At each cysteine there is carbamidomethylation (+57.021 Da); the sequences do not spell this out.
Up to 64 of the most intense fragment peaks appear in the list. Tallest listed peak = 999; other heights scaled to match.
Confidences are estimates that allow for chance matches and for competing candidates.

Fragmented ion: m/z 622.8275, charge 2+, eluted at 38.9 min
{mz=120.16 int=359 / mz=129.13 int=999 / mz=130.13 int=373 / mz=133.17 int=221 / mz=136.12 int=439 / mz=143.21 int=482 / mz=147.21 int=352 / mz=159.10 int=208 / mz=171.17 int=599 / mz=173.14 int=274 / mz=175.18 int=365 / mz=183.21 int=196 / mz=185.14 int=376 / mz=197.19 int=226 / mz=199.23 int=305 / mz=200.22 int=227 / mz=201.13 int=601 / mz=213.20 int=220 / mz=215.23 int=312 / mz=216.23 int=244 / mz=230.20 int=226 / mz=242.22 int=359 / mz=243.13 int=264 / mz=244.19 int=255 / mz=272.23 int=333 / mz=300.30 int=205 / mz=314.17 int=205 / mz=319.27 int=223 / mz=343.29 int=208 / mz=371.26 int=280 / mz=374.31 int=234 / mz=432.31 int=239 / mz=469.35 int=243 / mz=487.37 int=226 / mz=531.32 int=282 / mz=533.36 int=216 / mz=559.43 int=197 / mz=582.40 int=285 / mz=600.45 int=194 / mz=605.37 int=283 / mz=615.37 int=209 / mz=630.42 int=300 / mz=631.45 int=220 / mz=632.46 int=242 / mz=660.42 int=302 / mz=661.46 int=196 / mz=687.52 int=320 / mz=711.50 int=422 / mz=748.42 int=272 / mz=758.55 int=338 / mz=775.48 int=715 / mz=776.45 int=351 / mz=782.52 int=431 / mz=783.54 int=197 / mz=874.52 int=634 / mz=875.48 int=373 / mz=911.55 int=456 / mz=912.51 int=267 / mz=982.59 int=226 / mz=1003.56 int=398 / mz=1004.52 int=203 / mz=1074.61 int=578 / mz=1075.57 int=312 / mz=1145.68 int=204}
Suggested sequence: VAAEVDEVLGSR
Estimated confidence: confident
Lower-ranked matches: none in contention
Elemental formula: C52H89N15O20 | Monoisotopic mass: 1243.6408 Da | Mass error: -0.3 ppm | From protein: Cholesterol 24-hydroxylase-like (A0A913YFE5) | Location: 334-345
Interpreted peaks: y7 775.48 | y8 874.52 | b2 171.17 | y10 1074.61 | a2 143.21 | y9 1003.56 | y8+i 875.48 | y1 175.18 | b3 242.22 | y7+i 776.45 | y10+i 1075.57 | y6 660.42 | y5 531.32 | b4 371.26 | y4 432.31 | y3 319.27 | a4 343.29 | y11 1145.68 | y9+i 1004.52

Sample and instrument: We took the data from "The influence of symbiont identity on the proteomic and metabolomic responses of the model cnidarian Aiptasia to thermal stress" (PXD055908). Sample origin: Exaiptasia diaphana. Recorded for this sample: material: host tissue fraction (symbionts removed). Proteins were cut into peptides with trypsin. Fragmentation was carried out by HCD, with Orbitrap Fusion Lumos as the instrument. Expect fragment mass errors of up to 0.5 m/z.